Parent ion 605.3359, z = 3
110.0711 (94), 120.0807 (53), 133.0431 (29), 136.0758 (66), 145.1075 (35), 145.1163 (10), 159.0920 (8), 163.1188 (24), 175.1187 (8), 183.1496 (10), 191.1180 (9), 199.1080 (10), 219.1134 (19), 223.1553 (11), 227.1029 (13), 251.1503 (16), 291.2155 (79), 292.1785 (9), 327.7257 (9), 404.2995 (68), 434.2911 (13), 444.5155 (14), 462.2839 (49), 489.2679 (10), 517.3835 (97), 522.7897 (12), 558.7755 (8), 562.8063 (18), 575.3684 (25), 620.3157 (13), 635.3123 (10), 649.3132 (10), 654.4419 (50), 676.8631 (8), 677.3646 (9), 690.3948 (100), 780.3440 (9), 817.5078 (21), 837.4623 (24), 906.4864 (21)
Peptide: (+144.10)-FAVLDFC(+57.02)YHLLK(+144.10)
Probability correct: 99%
Error: +1.0 ppm
Bond coverage: 10 of 11
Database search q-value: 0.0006
Source protein: Cytoplasmic FMR1-interacting protein 1 (CYFIP1, Q7L576)
Position in protein: 1174-1185
Taxon: Homo sapiens
Observed mass: 1812.986 Da
Order not fixed by the main ion series: A2-V3
Ions assigned:
110.0711 94 imm H
120.0807 53 imm F
133.0431 29 imm C(cam)
136.0758 66 imm Y
145.1075 35 tag ion
145.1163 10 ?
159.0920 8 ?
163.1188 24 ?
175.1187 8 ?
183.1496 10 ?
191.1180 9 ?
199.1080 10 ?
219.1134 19 ?
223.1553 11 internal HL-CO
227.1029 13 ?
251.1503 16 internal HL
291.2155 79 y1
292.1785 9 b1
327.7257 9 y4^2
404.2995 68 y2
434.2911 13 a3
444.5155 14 ?
462.2839 49 b3
489.2679 10 y6^2
517.3835 97 y3
522.7897 12 ?
558.7755 8 ?
562.8063 18 y7^2
575.3684 25 b4
620.3157 13 y8^2
635.3123 10 ?
649.3132 10 b9^2
654.4419 50 y4
676.8631 8 y9^2
677.3646 9 y9^2 M+1
690.3948 100 b5
780.3440 9 ?
817.5078 21 y5
837.4623 24 b6
906.4864 21 ?

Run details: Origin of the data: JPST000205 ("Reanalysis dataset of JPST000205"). Organism(s): Homo sapiens. Experimental condition: strain: HCT116; material: cells; health: colorectal cancer; itraq mix: metastatic clone (116, 117) vs non-metastatic parent clone (114, 115). For digestion, trypsin was used. Run on LTQ Orbitrap Velos.